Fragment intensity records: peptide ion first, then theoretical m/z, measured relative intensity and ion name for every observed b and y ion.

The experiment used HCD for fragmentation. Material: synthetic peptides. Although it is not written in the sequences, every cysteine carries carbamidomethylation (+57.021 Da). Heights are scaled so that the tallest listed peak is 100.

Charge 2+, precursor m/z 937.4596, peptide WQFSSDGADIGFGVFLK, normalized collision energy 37
147.113 38 y1
260.197 33 y2
315.145 100 b2
407.265 64 y3
462.214 11 b3
506.334 17 y4
563.355 37 y5
710.424 28 y6
767.445 64 y7
880.529 34 y8
995.556 13 y9
1123.615 22 y11
1238.642 5 y12
1325.674 7 y13
1412.706 13 y14
1559.774 7 y15

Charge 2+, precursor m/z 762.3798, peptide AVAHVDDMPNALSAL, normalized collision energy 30
132.102 10 y1
171.113 2 b2
203.139 17 y2
290.171 12 y3
379.209 8 b4
468.716 17 b9++
478.277 10 b5
525.737 65 b10++
561.256 80 b11++
593.304 5 b6
661.314 13 b13++
685.388 6 y7
708.331 22 b7
839.372 100 b8
936.424 3 b9
1050.467 24 b10
1121.504 51 b11
1234.589 16 b12
1321.620 3 b13

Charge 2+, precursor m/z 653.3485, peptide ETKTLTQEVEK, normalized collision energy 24
147.113 20 y1
231.098 4 b2
276.155 19 y2
359.193 14 b3
375.224 12 y3
460.240 13 b4
504.266 11 y4
538.303 77 y9++
573.324 10 b5
588.827 86 y10++
632.325 19 y5
674.372 3 b6
733.373 53 y6
846.457 50 y7
931.473 8 b8
947.504 100 y8
1030.542 12 b9
1075.599 18 y9
1159.584 17 b10

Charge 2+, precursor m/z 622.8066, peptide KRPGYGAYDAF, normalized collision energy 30
166.086 66 y1
237.123 33 y2
285.203 26 b2
352.150 4 y3
365.703 8 b7++
439.278 1 b4
447.235 11 b8++
504.749 100 b9++
515.214 2 y4
540.267 61 b10++
602.341 7 b5
659.362 5 b6
730.399 22 b7
893.463 15 b8
960.410 12 y9
1008.490 35 b9
1079.527 15 b10
1116.511 2 y10

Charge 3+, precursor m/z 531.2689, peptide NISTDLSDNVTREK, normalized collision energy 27
147.113 2 y1
228.134 10 b2
474.741 4 y8++
531.283 39 y9++
533.304 4 y4
588.796 7 y10++
632.373 1 y5
639.320 10 y11++
682.836 100 y12++
739.378 3 y13++
746.416 3 y6
861.442 2 y7
948.474 5 y8

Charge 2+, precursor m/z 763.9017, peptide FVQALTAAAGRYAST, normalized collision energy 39
120.066 6 y1
207.098 10 y2
247.144 52 b2
278.135 1 y3
375.203 89 b3
441.198 2 y4
446.240 37 b4
559.324 2 b5
597.299 6 y5
625.338 2 b12++
654.321 33 y6
725.358 38 y7
796.395 59 y8
867.432 77 y9
968.480 100 y10
1081.564 46 y11
1086.605 4 b11
1152.601 40 y12
1249.669 2 b12
1280.659 15 y13

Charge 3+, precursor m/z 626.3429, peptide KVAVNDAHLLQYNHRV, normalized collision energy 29
118.086 9 y1
228.171 9 b2
274.187 6 y2
299.208 2 b3
398.276 1 b4
408.709 2 y6++
411.246 4 y3
418.225 34 b8++
465.251 2 y7++
474.767 25 b9++
521.793 8 y8++
525.289 11 y4
531.309 9 b10++
590.323 10 y9++
595.338 6 b11++
625.841 81 y10++
627.346 10 b6
683.355 4 y11++
688.353 24 y5
698.383 10 b7
740.376 20 y12++
789.910 13 y13++
802.421 2 b14++
816.411 29 y6
825.429 100 y14++
835.442 8 b8
874.963 49 y15++
880.471 4 b15++
929.495 31 y7
1042.579 14 y8
1179.638 3 y9

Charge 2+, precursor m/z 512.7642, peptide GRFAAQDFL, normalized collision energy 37
132.102 13 y1
214.130 5 b2
252.140 5 b5++
279.170 11 y2
316.169 3 b6++
361.198 2 b3
373.683 3 b7++
432.235 15 b4
503.272 24 b5
631.331 15 b6
746.358 100 b7
893.426 6 b8

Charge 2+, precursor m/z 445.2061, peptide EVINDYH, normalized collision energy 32
156.077 100 y1
229.118 13 b2
319.140 48 y2
331.151 3 y5++
434.167 18 y3
548.210 56 y4
661.294 29 y5
760.362 1 y6

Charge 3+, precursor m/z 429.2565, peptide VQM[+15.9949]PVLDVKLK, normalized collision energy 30
147.113 23 y1
228.134 59 b2
244.184 38 y4++
260.197 34 y2
301.697 6 y5++
358.239 9 y6++
375.170 52 b3
388.292 35 y3
407.773 2 y7++
456.300 62 y8++
472.222 14 b4
487.360 49 y4
529.818 20 y9++
571.291 20 b5
593.847 2 y10++
602.387 83 y5
715.471 100 y6
814.540 20 y7
911.592 41 y8